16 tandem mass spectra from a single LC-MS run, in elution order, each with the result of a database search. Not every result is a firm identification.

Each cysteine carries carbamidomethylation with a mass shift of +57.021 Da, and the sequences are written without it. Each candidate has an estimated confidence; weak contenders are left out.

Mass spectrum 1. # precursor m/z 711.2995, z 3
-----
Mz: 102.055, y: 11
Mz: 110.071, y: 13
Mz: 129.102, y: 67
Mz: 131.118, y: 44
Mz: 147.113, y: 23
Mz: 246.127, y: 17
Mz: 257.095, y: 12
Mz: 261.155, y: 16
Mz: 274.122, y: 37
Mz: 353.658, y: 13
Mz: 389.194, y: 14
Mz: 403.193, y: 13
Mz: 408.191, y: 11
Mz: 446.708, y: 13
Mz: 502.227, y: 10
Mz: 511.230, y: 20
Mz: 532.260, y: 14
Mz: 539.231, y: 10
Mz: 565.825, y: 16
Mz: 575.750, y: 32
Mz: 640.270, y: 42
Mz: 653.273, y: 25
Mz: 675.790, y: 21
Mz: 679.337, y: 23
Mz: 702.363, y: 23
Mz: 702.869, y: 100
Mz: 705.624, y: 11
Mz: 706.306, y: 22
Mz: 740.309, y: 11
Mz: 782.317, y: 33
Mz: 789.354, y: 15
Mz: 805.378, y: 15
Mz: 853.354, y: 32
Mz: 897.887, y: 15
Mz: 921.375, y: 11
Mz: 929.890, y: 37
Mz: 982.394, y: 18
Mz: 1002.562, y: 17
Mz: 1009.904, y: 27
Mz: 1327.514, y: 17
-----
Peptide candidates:
- LCASHHVSEEEAENMM(ox)NK - fairly high
- LCASHHVSEEEAENM(ox)MNK - very low
The doubt is over which residue is modified.
Formula: C84H134N26O33S3; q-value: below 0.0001; Precursor neutral mass: 2130.877 Da
Fragment annotation, assuming the first:
129.102 y1-18
640.270 b11(2+)
929.890 y16(2+)
274.122 b2
782.317 y6
575.750 b10(2+)
853.354 y7
1009.904 y17(2+)
653.273 y5
147.113 y1
706.306 b6
675.790 b12(2+)
511.230 b9(2+)
982.394 y8
1327.514 y11
246.127 a2
261.155 y2
805.378 b7
789.354 y7-64
897.887 y16-64(2+)
446.708 b8(2+)
110.071 imm. H
353.658 b6(2+)
403.193 b7(2+)
740.309 b13(2+)
408.191 y3
102.055 imm. E
921.375 y16-17(2+)
705.624 precursor-17(3+)
539.231 y4
502.227 b9-18(2+)

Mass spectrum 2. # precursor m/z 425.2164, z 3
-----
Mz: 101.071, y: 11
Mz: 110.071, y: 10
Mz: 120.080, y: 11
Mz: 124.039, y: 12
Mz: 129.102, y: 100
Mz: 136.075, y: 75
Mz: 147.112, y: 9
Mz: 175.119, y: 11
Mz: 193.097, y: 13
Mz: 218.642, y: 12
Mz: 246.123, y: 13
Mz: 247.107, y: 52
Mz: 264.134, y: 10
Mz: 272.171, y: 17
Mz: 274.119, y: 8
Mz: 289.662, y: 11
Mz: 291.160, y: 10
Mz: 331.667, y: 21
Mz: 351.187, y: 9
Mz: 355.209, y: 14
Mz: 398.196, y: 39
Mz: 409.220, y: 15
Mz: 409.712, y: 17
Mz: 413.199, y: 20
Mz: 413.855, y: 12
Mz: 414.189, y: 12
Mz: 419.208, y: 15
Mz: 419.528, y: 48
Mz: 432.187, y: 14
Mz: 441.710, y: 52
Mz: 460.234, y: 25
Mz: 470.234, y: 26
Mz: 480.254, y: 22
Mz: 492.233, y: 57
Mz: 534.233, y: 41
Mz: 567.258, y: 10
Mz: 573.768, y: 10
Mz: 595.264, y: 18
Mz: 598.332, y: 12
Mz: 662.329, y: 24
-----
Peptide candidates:
- RHGLNTDASFR - high
Formula: C53H84N20O17; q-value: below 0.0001; Precursor neutral mass: 1272.627 Da
Fragment annotation:
662.329 b6-17
480.254 y4
331.667 b6-17(2+)
419.208 precursor-18(3+)
409.220 y3
120.080 imm. F
175.119 y1
289.662 b5(2+)
110.071 imm. H
351.187 b3

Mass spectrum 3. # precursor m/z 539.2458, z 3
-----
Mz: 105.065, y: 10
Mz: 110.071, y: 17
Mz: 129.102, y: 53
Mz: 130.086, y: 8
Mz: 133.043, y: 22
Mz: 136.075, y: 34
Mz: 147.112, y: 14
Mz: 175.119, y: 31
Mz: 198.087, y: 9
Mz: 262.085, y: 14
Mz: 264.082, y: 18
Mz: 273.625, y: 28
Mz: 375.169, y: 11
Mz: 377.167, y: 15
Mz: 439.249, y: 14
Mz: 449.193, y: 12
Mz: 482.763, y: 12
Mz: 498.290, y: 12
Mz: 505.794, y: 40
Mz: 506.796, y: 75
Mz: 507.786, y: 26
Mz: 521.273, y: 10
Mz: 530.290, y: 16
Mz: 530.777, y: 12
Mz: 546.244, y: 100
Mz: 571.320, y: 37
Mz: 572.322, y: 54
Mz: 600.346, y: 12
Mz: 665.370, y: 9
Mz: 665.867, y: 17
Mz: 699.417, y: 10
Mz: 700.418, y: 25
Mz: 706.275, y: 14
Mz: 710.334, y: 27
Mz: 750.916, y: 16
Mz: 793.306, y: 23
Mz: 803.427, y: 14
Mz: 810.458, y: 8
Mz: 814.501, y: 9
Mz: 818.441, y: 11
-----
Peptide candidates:
- TSKTEYISCPGCGR - fairly high
Formula: C65H106N20O24S2; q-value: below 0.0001; Precursor neutral mass: 1614.716 Da
Fragment annotation:
546.244 y5
136.075 imm. Y
175.119 y1
273.625 y5(2+)
710.334 b6
793.306 y7
133.043 imm. C(cam)
706.275 y6
449.193 y4

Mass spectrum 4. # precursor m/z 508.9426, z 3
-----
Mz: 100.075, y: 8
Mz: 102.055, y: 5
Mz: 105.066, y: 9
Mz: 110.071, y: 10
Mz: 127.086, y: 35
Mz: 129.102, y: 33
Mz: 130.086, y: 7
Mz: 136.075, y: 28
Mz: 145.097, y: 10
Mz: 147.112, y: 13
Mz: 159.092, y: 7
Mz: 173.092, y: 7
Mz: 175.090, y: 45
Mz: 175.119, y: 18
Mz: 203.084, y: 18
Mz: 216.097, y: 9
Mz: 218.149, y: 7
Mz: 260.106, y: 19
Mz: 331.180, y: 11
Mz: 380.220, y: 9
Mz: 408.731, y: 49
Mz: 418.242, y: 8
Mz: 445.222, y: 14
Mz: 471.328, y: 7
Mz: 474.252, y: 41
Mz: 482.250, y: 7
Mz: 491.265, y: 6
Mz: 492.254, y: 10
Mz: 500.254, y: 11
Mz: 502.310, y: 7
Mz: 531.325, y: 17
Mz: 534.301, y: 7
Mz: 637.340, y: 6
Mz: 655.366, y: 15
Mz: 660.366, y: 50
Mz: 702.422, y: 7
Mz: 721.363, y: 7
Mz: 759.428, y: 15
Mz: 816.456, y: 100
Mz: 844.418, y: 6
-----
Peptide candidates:
- SQLEHEVSLAQKR - fairly high
Formula: C64H109N21O22; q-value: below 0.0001; Precursor neutral mass: 1523.806 Da
Fragment annotation:
175.119 y1
655.366 y11(2+)
110.071 imm. H
216.097 b2
534.301 y9(2+)
502.310 y4
702.422 y6
102.055 imm. E
Probable second peptide in the scan: AMGVELKDR, 2+, precursor 509.77. Ions: b2 203.084, b3 260.106, y3 418.242, y4 531.325, y5 660.366, y7 816.456, b8 844.418

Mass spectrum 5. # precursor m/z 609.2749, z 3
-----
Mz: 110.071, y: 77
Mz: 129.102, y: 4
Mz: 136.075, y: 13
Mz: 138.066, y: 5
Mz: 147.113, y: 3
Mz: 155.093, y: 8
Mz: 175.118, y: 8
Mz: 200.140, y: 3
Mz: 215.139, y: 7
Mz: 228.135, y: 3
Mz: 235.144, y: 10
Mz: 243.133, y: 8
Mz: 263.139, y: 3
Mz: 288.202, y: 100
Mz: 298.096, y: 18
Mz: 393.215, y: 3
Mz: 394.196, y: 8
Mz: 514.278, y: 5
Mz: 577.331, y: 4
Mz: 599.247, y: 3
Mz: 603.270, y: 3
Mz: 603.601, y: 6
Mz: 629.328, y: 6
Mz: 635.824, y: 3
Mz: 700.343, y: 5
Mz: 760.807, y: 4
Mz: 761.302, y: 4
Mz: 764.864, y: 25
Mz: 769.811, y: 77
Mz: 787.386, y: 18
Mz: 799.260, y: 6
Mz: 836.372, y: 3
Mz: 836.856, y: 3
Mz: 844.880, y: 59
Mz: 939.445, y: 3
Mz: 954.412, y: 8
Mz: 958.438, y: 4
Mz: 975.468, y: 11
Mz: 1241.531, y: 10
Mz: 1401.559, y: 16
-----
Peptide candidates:
- HCEENEIERPEDLR - high
Formula: C73H116N24O29S; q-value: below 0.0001; Precursor neutral mass: 1824.803 Da
Fragment annotation:
288.202 y2
769.811 b12(2+)
110.071 imm. H
844.880 y13(2+)
764.864 y12(2+)
298.096 b2
175.118 y1
243.133 internal EI
215.139 internal EI-28
629.328 y5
799.260 b6
603.601 precursor-17(3+)
700.343 y11(2+)
514.278 y8(2+)
761.302 b12-17(2+)
760.807 b12-18(2+)
836.372 y13-17(2+)
603.270 precursor-18(3+)
635.824 y10(2+)
599.247 b9(2+)
393.215 y6(2+)

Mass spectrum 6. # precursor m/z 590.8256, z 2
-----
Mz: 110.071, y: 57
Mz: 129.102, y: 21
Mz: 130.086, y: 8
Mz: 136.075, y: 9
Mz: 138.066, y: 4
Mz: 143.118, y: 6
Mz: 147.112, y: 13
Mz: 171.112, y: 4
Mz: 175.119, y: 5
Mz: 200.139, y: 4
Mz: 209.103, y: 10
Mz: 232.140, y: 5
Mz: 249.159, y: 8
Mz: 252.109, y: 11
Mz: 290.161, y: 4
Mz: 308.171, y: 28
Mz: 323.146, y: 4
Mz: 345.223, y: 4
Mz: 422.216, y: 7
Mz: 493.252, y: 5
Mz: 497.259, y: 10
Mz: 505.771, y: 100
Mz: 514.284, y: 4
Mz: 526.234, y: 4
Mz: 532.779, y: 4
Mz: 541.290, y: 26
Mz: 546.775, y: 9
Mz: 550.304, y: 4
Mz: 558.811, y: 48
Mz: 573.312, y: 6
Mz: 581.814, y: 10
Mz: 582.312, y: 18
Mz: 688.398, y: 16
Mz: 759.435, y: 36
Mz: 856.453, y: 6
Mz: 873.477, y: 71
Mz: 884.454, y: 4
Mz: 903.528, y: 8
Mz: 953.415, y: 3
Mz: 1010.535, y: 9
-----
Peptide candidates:
- VAHNAETLLGR - high
Formula: C50H85N17O16; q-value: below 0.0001; Precursor neutral mass: 1179.637 Da
Fragment annotation:
505.771 y9(2+)
873.477 y8
110.071 imm. H
759.435 y7
308.171 b3
541.290 y10(2+)
582.312 precursor-17(2+)
688.398 y6
252.109 internal HN
497.259 y9-17(2+)
581.814 precursor-18(2+)
209.103 internal AH
1010.535 y9
422.216 b4
856.453 y8-17
143.118 a2
232.140 y2
493.252 b5
175.119 y1
290.161 b3-18
171.112 b2
345.223 y3
532.779 y10-17(2+)
323.146 internal AHN

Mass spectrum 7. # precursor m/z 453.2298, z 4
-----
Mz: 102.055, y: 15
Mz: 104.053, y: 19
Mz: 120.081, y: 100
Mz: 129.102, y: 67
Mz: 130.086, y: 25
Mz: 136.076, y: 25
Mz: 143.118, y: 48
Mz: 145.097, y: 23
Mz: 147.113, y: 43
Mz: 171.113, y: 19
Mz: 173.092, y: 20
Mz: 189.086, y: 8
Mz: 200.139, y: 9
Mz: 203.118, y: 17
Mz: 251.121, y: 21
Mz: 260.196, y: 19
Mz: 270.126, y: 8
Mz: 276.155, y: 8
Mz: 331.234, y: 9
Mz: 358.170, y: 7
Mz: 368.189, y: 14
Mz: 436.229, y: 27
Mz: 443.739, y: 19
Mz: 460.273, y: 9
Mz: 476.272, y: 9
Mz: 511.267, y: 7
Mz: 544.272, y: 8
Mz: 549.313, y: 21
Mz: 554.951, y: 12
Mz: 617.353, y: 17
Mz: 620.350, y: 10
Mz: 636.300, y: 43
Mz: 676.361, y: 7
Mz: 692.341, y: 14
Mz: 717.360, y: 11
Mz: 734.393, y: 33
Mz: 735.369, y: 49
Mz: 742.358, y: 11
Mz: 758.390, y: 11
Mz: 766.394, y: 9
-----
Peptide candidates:
- FMDEIKKGTDANEALK - fairly high
Formula: C78H128N20O27S; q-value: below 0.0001; Precursor neutral mass: 1808.890 Da
Fragment annotation:
120.081 imm. F
129.102 y1-18
147.113 y1
130.086 y1-17
251.121 a2
104.053 imm. M
260.196 y2
102.055 imm. E
554.951 y15(3+)
331.234 y3
460.273 y4
766.394 y14(2+)
511.267 y14(3+)

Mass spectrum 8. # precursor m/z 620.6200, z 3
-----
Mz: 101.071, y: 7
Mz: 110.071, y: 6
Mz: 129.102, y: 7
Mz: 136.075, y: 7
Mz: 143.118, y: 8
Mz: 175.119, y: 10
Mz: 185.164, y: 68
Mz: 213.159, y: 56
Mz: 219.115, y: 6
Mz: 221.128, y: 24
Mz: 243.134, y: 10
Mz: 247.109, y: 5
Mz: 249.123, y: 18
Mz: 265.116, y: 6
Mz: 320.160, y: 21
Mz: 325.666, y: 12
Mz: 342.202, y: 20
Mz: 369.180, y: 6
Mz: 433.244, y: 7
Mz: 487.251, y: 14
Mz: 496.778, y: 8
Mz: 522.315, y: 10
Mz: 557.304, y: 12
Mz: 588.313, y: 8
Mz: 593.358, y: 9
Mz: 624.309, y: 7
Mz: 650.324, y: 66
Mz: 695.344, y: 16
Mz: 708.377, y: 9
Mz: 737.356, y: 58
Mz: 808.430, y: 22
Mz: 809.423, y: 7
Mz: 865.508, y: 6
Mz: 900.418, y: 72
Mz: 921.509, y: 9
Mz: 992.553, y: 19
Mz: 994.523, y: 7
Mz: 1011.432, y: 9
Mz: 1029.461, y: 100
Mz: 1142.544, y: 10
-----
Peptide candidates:
- M(ox)NYNFHESLDAPIHR - fairly high
Formula: C81H118N24O25S; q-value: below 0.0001; Precursor neutral mass: 1858.838 Da
Fragment annotation:
522.315 y4
175.119 y1
708.377 y6
593.358 y5
136.075 imm. Y
110.071 imm. H
Probable second peptide in the scan: TFAIIAHPDAGK, 2+, precursor 620.84. Ions: b2 249.123, b3 320.160, b4 433.244, y5 487.251, y6 624.309, y7 695.344, y8 808.430, y9 921.509, y10 992.553

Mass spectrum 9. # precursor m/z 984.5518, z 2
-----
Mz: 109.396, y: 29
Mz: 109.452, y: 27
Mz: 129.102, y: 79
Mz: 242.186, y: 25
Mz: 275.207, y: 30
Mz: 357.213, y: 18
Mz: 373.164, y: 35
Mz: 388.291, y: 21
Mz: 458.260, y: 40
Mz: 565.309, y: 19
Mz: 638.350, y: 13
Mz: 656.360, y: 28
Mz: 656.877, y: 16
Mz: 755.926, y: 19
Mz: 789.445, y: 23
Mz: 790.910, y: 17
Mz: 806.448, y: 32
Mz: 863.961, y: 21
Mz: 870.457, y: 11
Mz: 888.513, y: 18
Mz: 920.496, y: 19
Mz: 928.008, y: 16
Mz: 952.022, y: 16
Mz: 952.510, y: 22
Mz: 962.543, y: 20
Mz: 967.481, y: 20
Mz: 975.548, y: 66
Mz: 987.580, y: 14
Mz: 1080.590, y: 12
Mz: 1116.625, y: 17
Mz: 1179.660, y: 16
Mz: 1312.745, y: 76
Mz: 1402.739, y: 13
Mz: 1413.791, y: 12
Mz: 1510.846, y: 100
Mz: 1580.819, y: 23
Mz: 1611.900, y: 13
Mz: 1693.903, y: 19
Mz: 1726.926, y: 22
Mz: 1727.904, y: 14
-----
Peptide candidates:
- LKDTPTPVEVVTANDIKK - high
Formula: C87H150N22O29; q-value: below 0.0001; Precursor neutral mass: 1967.089 Da
Fragment annotation:
1510.846 y14
129.102 y1-18
1312.745 y12
975.548 precursor-18(2+)
458.260 b4
806.448 y15(2+)
275.207 y2
656.360 b6
242.186 b2
1580.819 b15
789.445 y7
1726.926 y16
863.961 y16(2+)
388.291 y3
755.926 y14(2+)
1693.903 b16
888.513 y8
357.213 b3
790.910 b15(2+)
1116.625 y10
928.008 y17(2+)
656.877 y12(2+)
1179.660 b11
987.580 y9
638.350 b6-18
1611.900 y15
1080.590 b10
1413.791 y13

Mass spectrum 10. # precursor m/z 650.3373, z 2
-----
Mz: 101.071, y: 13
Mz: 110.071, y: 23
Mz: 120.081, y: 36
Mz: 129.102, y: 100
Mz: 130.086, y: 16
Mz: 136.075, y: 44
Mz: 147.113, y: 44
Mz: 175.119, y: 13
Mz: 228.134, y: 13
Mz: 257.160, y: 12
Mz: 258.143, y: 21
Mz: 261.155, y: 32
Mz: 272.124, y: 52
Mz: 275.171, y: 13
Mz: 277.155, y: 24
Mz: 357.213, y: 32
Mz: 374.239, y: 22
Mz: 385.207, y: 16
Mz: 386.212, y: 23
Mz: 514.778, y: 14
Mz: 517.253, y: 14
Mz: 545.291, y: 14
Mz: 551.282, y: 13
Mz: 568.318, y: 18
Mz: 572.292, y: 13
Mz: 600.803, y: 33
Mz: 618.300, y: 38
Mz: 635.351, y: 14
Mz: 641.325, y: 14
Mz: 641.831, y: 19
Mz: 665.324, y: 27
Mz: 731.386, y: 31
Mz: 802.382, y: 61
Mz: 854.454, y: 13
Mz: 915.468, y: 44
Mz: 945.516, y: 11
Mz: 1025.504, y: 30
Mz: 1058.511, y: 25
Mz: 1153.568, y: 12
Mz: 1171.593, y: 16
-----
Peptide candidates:
- VGDILHNFEQK - high
Formula: C58H90N16O18; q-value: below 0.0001; Precursor neutral mass: 1298.660 Da
Fragment annotation:
129.102 a2
802.382 y6
272.124 b3
147.113 y1
915.468 y7
120.081 imm. F
600.803 y10(2+)
731.386 b7-18
1025.504 b9
665.324 y5
110.071 imm. H
258.143 y2-17
641.831 precursor-18(2+) iso1
130.086 y1-17
385.207 b4
641.325 precursor-18(2+)
514.778 y8(2+)
635.351 b6
101.071 imm. Q
572.292 y9(2+)
551.282 y4
275.171 y2
1153.568 b10
257.160 y2-18
Probable second peptide in the scan: LKDAHPGSTVTILTMGPGR, 3+, precursor 651.02. Ions: y1 175.119, b3 357.213, y4 386.212, y5 517.253, y6 618.300, y9 945.516

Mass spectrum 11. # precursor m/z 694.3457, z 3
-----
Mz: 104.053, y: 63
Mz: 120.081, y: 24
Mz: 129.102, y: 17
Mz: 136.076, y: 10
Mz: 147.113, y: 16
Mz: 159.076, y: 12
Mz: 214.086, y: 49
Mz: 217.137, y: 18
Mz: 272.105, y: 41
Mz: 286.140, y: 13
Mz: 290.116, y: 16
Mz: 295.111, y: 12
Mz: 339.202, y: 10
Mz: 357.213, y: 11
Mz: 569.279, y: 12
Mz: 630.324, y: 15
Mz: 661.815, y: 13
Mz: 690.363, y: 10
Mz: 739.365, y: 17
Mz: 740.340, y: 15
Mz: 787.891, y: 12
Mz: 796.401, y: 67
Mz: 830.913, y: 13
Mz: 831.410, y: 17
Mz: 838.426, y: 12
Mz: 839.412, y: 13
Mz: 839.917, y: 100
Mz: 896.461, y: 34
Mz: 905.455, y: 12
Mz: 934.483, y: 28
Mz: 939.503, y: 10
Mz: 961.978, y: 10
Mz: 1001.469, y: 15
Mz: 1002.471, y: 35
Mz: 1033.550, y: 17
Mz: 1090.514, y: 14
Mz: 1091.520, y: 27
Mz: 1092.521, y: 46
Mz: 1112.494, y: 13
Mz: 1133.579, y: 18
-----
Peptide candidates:
- ASMISPDFVGHTVAVHNGNK - fairly high
Formula: C90H141N27O28S; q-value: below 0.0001; Precursor neutral mass: 2080.015 Da
Fragment annotation:
839.917 y16(2+)
796.401 y15(2+)
104.053 imm. M
272.105 b3-18
896.461 y17(2+)
120.081 imm. F
1133.579 y11
831.410 y16-17(2+)
739.365 y14-17(2+)
129.102 y1-18
290.116 b3
147.113 y1
830.913 y16-18(2+)
569.279 y5
787.891 y15-17(2+)
159.076 b2
961.978 y18(2+)
939.503 y9
690.363 y13(2+)

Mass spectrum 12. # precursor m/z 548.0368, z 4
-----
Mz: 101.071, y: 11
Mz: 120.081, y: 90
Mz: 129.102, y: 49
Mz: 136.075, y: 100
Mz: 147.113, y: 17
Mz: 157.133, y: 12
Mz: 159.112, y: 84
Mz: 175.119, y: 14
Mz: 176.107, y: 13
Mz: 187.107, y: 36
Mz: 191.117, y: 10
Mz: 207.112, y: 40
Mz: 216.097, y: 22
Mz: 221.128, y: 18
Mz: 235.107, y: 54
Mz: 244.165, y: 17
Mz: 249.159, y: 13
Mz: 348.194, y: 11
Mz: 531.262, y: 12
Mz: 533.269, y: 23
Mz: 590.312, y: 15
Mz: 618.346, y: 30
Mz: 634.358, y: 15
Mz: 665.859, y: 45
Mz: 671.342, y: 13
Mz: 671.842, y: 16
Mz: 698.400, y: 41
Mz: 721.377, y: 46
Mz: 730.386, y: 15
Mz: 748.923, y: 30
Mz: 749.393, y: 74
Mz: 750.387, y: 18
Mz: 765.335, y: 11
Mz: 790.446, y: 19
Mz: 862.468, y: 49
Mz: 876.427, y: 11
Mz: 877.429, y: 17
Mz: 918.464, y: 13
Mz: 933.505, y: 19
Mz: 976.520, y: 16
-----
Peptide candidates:
- LDKISYQYIFSDKNNNVK - low
Precursor neutral mass: 2188.118 Da
Fragment annotation:
136.075 imm. Y
120.081 imm. F
129.102 y1-18
533.269 y9(2+)
147.113 y1
671.842 y11(2+) iso1
671.342 y11(2+)
918.464 y8
348.194 internal IFS
101.071 imm. Q

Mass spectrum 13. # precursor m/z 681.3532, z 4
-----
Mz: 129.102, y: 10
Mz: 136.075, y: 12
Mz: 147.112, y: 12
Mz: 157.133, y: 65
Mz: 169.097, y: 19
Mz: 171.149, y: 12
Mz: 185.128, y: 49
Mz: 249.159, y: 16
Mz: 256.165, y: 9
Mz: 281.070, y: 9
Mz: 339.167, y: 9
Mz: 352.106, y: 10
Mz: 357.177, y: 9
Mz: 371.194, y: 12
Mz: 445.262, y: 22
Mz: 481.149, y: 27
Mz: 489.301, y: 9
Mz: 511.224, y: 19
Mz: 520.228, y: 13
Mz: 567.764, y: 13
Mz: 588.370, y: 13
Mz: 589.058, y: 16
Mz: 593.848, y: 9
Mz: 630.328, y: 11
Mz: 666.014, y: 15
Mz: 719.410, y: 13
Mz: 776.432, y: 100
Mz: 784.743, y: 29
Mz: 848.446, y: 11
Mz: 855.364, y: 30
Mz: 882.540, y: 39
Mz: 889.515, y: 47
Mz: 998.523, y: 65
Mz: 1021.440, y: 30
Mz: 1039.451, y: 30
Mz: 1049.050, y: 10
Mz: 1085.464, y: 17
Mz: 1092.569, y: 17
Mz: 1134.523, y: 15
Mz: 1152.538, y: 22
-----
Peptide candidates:
- ALADPASTPATFGRPGHINPLYAQEK - fairly high
Formula: C122H188N34O37; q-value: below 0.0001; Precursor neutral mass: 2721.384 Da
Fragment annotation:
998.523 y18(2+)
157.133 a2
185.128 b2
784.743 y22(3+)
1092.569 y20(2+)
666.014 y18(3+)
371.194 b4
147.112 y1
136.075 imm. Y
848.446 y7
129.102 y1-18
1049.050 y19(2+)
256.165 b3
357.177 internal PAST
Probable second peptide in the scan: VVEHECTPSILGMVDKVK, 3+, precursor 681.02. Ions: y4 489.301, y5 588.370, y6 719.410, y7 776.432, b7 855.364, y8 889.515, b9 1039.451, b10 1152.538

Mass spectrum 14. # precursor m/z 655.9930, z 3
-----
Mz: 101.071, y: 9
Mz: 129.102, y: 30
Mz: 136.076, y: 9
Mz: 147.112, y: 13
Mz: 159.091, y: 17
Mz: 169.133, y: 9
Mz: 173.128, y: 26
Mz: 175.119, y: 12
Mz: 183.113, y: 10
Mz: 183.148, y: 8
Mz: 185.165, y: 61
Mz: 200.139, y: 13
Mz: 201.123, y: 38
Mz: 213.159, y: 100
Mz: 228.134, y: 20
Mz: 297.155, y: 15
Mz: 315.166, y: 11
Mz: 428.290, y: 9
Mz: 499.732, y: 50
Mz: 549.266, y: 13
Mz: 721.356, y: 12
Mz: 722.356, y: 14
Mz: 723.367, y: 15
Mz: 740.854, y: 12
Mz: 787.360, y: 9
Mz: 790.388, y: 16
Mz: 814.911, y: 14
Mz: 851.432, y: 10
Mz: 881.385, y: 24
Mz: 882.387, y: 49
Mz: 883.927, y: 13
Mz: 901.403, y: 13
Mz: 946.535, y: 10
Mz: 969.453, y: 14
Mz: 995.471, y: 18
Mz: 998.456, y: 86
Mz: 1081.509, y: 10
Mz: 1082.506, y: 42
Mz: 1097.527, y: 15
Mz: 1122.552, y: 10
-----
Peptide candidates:
- VTWVDDKGDVQTNLGYR - high
Formula: C86H132N24O29; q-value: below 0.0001; Precursor neutral mass: 1964.957 Da
Fragment annotation:
998.456 b9-18
499.732 b9-18(2+)
201.123 b2
173.128 a2
228.134 internal VQ
159.091 imm. W
790.388 y14(2+)
1097.527 b10-18
549.266 b10-18(2+)
200.139 internal VQ-28
175.119 y1
740.854 y13(2+)
1122.552 y10
183.113 b2-18
851.432 y7
136.076 imm. Y
101.071 imm. Q

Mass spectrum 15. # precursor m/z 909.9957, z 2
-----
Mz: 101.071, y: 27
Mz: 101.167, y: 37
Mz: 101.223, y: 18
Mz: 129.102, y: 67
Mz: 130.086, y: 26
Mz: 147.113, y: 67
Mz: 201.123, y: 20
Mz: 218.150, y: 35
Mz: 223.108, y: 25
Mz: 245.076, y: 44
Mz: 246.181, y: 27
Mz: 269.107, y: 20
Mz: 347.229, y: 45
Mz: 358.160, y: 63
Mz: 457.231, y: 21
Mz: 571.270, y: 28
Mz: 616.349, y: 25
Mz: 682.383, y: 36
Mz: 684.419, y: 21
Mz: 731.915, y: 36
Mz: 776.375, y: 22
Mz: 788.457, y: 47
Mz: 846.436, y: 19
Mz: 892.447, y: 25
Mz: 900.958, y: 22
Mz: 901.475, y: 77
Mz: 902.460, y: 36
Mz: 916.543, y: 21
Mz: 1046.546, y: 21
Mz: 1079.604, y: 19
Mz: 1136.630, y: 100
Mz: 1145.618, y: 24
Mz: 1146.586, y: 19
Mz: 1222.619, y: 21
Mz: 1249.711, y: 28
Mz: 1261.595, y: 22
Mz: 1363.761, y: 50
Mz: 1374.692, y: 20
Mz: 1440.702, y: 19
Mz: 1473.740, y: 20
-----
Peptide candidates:
- VTVQFVVNKDGSIVDAK - fairly high
Formula: C81H135N21O26; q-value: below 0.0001; Precursor neutral mass: 1817.977 Da
Fragment annotation:
129.102 y1-18
147.113 y1
218.150 y2
101.071 imm. Q
130.086 y1-17
1145.618 y11
1046.546 y10
201.123 b2
Probable second peptide in the scan: EDIVNLGYKNDIVTVK, 2+, precursor 910.49. Ions: b2 245.076, y2 246.181, y3 347.229, b3 358.160, b4 457.231, b5 571.270, y8 916.543, y9 1079.604, y10 1136.630, y11 1249.711, y12 1363.761, b12 1374.692

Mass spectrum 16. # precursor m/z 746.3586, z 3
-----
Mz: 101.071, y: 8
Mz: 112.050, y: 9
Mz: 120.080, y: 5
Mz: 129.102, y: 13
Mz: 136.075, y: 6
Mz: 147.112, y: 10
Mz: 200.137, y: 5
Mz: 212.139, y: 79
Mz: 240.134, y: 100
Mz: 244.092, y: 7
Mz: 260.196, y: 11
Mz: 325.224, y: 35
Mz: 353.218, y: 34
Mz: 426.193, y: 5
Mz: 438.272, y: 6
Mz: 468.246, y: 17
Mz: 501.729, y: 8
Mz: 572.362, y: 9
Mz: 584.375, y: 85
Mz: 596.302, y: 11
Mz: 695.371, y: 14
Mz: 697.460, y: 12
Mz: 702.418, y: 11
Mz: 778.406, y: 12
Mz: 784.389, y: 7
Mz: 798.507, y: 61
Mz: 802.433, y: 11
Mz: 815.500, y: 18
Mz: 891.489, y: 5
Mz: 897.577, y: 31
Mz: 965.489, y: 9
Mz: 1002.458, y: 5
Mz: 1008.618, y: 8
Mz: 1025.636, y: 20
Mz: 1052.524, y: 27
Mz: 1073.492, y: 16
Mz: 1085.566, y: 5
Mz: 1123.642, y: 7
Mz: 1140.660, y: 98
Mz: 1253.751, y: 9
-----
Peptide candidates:
- M(ox)ACPDM(ox)TLEQNVLSALGQVK - low
Precursor neutral mass: 2236.054 Da
Fragment annotation:
815.500 y8
129.102 y1-18
702.418 y7
147.112 y1
101.071 imm. Q
Probable second peptide in the scan: MKAEEQVADAISYDDAVAALK, 3+, precursor 746.70. Ions: y2 260.196, y8 802.433, y9 965.489, b9 1002.458, y10 1052.524, b10 1073.492

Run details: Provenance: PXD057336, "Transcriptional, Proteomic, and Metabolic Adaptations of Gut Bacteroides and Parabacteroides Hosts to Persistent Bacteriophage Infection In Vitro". Digestion: trypsin. Run on Orbitrap Exploris 480, fragmented with HCD.